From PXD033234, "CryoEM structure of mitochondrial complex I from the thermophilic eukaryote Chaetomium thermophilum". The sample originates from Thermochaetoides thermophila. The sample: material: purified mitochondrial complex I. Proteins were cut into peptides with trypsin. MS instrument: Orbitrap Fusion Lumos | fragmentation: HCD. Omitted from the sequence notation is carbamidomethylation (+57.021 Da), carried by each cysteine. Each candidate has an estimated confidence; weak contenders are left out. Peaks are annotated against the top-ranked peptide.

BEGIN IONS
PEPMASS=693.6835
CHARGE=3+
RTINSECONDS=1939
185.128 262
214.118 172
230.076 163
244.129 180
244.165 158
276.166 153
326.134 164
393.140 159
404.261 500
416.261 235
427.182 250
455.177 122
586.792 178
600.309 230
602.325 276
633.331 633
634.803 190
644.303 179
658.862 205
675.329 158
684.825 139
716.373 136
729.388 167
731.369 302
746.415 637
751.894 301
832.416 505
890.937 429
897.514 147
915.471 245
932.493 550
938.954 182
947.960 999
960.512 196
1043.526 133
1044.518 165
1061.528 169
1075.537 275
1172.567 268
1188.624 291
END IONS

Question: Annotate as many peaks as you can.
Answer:
* 416.261 = y3
* 602.325 = y5
* 731.369 = y6
* 832.416 = y7
* 960.512 = y8
* 1075.537 = y9
* 1188.624 = y10
* 658.862 = y11^2+
* 716.373 = y12^2+
* 751.894 = y13^2+
* 890.937 = y15^2+
* 947.960 = y16^2+
* 185.128 = b2
* 938.954 = y16-H2O^2+
* 230.076 = int(ND)
* 244.129 = int(DK)
* 393.140 = int(NDY)

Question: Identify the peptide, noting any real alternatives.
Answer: ALNDYADKLDKTEADQIR (prob. 0.99)